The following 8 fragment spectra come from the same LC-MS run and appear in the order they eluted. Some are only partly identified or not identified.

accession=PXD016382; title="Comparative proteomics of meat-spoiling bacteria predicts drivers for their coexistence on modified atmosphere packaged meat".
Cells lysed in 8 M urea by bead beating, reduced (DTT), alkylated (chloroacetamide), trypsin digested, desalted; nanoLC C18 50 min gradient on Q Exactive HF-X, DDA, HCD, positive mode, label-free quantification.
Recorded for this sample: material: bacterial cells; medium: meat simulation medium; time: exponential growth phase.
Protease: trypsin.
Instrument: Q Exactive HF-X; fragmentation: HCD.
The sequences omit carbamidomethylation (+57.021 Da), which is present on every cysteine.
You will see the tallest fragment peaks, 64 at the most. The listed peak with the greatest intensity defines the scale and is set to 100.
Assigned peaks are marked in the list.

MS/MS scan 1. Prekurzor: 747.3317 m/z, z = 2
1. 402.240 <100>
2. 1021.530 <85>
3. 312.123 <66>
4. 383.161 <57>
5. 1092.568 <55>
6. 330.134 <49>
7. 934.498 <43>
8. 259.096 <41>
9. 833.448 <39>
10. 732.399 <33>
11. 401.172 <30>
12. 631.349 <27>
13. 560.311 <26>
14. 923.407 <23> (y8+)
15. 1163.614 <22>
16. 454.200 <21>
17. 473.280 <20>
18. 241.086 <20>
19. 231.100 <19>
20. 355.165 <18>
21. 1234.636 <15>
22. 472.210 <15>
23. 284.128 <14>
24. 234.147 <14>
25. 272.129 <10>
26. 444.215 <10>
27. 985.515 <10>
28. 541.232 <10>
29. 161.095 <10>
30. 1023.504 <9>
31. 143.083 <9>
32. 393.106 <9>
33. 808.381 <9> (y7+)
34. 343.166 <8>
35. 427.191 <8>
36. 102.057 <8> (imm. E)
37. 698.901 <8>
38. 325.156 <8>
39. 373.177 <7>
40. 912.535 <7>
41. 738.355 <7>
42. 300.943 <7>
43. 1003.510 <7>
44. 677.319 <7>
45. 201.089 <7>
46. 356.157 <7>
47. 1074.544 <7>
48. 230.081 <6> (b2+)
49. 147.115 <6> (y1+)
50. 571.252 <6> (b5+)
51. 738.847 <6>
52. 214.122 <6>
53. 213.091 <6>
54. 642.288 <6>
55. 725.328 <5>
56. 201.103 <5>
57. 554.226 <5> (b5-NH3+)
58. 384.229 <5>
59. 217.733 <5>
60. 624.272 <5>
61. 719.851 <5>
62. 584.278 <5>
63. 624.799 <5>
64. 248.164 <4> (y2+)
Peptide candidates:
* NN[+0.9840]NQVDSTENETK	tentative
* N[+0.9840]NNQVDSTENETK	speculative
Measured neutral mass: 1492.649 Da

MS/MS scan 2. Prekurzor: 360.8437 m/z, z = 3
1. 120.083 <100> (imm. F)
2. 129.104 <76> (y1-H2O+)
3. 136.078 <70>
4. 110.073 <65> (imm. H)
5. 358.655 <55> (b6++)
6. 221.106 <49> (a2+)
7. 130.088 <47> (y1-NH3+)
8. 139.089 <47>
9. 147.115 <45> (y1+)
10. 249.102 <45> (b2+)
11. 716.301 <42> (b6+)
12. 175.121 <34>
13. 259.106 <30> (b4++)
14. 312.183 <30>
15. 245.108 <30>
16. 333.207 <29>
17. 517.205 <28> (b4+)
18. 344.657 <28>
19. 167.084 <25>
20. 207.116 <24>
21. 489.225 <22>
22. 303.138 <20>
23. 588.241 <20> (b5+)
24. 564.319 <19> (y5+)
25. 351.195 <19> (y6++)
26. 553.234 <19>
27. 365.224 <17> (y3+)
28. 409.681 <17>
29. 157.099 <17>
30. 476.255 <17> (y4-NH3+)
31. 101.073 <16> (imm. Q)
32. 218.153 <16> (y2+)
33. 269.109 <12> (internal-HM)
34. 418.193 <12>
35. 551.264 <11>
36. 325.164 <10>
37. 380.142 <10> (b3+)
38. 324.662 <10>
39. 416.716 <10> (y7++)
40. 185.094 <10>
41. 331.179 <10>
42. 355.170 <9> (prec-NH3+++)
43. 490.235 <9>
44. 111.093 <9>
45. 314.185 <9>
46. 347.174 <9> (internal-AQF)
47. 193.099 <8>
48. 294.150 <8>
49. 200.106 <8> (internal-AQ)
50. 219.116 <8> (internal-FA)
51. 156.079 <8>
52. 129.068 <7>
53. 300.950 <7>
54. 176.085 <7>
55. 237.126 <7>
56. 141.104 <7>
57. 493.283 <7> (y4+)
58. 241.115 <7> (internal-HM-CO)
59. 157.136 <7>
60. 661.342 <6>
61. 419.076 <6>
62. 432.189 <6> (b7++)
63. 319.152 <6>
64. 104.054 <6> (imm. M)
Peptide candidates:
* [-18.0106]-EHMHAQFAK	fair
Measured neutral mass: 1079.509 Da

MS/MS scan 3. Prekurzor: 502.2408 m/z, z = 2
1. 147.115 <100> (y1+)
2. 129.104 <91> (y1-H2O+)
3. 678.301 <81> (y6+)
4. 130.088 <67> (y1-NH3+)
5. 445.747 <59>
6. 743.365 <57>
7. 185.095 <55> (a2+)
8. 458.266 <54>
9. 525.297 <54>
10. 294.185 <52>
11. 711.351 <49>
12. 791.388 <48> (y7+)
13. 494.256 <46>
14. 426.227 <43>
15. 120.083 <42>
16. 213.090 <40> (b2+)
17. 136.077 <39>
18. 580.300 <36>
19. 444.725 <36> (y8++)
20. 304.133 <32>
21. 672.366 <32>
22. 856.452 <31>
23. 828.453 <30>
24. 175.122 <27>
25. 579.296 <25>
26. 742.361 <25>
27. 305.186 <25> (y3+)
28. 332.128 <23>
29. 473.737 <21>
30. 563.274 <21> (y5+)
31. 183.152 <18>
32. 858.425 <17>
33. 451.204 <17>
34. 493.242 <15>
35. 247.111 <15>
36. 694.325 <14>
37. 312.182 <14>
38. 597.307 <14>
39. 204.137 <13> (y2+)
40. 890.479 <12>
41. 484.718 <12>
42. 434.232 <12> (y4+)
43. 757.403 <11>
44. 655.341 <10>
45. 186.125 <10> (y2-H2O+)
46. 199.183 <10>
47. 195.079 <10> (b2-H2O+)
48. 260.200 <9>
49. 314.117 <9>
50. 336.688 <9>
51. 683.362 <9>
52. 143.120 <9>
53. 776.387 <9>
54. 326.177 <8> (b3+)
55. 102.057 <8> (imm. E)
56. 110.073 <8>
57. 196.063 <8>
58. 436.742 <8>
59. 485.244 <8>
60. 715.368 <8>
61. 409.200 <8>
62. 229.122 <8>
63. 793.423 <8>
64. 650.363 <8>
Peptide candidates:
* DPIDEETGK	firm
Modified residues: none
Chemical formula: C41H66N10O19
Calculated monoisotopic mass: 1002.4506 Da
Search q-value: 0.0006
Measured neutral mass: 1002.467 Da

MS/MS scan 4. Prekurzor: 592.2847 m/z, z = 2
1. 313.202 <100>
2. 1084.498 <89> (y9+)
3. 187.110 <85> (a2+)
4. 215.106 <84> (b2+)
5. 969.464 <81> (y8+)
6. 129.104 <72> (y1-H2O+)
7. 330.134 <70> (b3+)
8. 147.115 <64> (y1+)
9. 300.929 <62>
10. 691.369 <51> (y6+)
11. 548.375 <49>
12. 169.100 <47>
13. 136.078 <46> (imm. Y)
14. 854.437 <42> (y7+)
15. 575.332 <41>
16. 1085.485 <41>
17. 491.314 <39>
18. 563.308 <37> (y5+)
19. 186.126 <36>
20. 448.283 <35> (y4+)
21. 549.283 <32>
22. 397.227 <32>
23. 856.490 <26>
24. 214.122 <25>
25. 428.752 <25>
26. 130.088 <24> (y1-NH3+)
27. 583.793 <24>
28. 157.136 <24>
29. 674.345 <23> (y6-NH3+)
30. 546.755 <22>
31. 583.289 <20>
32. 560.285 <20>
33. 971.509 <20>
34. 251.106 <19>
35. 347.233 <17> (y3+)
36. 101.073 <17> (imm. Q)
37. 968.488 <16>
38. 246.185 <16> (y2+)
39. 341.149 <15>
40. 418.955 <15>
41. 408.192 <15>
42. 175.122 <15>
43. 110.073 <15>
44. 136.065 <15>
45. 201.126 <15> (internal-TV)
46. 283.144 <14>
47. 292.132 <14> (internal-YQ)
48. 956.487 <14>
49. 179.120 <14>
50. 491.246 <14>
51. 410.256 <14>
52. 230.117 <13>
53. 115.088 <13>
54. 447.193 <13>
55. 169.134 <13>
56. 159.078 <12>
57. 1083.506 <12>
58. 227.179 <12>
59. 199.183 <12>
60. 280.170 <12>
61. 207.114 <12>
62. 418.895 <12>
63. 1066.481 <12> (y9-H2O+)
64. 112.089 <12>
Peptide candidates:
* VDDYQN[+0.9840]TTVK	firm
Modified residues: deamidation on N6
Chemical formula: C50H78N12O21
Calculated monoisotopic mass: 1182.5404 Da
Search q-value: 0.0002
Measured neutral mass: 1182.555 Da

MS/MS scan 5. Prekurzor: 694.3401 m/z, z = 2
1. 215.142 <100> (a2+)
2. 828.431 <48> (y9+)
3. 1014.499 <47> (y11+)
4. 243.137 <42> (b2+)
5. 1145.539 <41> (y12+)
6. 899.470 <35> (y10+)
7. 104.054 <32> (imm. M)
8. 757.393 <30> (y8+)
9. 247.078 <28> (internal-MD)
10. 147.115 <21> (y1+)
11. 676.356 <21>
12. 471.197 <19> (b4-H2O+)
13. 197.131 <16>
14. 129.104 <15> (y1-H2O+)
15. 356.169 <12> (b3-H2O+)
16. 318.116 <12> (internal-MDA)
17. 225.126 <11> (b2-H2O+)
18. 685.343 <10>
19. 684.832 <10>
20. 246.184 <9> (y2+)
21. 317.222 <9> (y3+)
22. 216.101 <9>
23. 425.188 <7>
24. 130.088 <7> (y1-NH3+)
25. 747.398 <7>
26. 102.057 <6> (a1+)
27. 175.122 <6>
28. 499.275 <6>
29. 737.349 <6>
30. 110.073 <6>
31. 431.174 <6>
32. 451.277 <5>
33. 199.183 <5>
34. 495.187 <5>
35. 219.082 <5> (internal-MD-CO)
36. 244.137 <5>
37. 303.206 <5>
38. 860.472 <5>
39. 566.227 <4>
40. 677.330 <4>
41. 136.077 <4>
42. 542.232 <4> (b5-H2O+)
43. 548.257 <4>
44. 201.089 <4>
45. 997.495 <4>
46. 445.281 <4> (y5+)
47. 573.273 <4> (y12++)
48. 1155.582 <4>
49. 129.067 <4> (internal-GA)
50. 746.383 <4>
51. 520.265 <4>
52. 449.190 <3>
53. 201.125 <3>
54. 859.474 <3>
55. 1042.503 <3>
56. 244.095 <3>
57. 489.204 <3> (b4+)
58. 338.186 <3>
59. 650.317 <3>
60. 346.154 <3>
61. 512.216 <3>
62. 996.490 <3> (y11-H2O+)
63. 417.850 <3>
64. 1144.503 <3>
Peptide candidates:
* EIMDAANN[-17.0265]TGAAVK	speculative
* EIMDAAN[-17.0265]NTGAAVK	speculative
Measured neutral mass: 1386.666 Da

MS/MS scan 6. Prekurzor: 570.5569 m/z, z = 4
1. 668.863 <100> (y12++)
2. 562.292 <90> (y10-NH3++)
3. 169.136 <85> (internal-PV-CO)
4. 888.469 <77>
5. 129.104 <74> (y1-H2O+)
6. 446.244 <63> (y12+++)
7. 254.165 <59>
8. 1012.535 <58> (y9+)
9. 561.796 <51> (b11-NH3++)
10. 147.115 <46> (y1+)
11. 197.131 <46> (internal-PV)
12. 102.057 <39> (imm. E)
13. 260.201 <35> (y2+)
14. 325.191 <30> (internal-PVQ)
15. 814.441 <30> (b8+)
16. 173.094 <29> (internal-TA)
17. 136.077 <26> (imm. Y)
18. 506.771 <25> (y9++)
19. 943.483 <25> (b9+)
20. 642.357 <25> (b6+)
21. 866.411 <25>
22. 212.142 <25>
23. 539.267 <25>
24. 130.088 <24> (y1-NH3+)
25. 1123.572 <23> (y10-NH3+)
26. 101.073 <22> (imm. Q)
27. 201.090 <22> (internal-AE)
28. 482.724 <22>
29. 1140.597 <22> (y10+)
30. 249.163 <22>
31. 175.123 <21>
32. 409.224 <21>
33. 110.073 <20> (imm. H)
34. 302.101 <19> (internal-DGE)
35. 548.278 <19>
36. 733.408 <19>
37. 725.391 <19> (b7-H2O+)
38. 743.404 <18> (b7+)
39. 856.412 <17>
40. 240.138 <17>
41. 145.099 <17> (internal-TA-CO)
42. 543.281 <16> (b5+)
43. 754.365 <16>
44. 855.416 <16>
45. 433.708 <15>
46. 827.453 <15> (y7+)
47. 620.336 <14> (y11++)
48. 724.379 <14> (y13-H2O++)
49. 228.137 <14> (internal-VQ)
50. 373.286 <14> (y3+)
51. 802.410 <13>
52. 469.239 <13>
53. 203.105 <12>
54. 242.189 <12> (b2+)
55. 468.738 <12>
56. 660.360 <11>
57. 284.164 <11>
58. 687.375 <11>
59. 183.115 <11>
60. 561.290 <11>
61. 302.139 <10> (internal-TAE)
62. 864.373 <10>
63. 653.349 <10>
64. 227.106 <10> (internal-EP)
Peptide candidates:
* LKDGEVTAEPVQGQN[-17.0265]GYHIIK	tentative
* LKDGEVTAEPVQGQ[-17.0265]NGYHIIK	speculative
Measured neutral mass: 2278.198 Da

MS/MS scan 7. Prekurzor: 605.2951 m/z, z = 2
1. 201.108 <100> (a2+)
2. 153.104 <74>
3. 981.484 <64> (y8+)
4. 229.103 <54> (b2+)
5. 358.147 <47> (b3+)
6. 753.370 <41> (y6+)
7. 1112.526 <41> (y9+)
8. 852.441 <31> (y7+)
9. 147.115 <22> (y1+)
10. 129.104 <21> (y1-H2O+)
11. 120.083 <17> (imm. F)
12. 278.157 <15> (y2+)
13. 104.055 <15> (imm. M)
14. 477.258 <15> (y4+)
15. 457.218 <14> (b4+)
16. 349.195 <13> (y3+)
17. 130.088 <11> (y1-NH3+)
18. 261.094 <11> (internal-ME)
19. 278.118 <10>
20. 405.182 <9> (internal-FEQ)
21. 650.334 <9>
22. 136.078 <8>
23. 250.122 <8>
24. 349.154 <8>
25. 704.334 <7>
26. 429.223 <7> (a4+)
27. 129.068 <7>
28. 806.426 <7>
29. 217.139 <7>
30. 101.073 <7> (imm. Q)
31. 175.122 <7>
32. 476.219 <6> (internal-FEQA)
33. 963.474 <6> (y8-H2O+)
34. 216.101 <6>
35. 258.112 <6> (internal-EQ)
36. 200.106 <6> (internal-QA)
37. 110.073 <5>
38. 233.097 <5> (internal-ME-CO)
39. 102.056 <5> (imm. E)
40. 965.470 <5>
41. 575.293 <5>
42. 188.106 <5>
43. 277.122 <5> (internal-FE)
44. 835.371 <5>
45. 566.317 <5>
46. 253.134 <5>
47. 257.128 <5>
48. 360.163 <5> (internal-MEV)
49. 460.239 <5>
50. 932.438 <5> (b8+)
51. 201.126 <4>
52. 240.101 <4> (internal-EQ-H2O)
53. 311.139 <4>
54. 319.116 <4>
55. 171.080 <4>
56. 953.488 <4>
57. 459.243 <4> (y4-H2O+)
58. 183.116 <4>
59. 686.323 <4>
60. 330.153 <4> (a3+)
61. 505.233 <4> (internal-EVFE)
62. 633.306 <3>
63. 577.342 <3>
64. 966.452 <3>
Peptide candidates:
* PMEVFEQAMK	firm
Modified residues: none
Chemical formula: C53H84N12O16S2
Calculated monoisotopic mass: 1208.5570 Da
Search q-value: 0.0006
Measured neutral mass: 1208.576 Da

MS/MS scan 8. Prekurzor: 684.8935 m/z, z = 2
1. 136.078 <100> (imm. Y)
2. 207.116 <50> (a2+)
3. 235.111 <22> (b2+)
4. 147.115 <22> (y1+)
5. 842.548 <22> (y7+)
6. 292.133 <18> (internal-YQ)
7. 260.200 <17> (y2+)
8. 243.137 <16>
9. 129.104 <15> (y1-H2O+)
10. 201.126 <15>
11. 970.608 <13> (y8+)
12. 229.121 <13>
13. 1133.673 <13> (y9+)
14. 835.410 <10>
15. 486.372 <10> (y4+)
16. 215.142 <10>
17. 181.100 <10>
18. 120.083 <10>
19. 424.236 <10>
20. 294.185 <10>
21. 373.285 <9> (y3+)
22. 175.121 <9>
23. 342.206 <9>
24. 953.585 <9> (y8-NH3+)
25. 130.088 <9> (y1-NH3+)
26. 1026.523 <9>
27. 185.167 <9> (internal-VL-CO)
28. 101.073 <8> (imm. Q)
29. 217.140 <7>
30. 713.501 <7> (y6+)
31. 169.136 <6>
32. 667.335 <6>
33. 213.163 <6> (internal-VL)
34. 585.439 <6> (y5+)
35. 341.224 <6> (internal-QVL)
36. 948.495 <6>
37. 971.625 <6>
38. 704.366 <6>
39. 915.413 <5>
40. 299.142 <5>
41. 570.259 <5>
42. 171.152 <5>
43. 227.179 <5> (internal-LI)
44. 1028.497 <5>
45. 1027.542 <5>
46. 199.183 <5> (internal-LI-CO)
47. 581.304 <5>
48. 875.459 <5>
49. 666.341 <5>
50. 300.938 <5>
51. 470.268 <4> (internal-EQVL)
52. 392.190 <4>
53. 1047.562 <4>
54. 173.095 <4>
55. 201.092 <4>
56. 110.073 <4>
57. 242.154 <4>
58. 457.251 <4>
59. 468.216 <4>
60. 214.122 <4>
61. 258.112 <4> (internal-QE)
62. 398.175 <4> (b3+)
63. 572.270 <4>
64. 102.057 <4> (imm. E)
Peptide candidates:
* AYYQEQVLILK as its M+1 isotope	firm
Modified residues: none
Chemical formula: C65H102N14O18
Calculated monoisotopic mass: 1366.7497 Da
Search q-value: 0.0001
Measured neutral mass: 1367.772 Da (M+1 peak)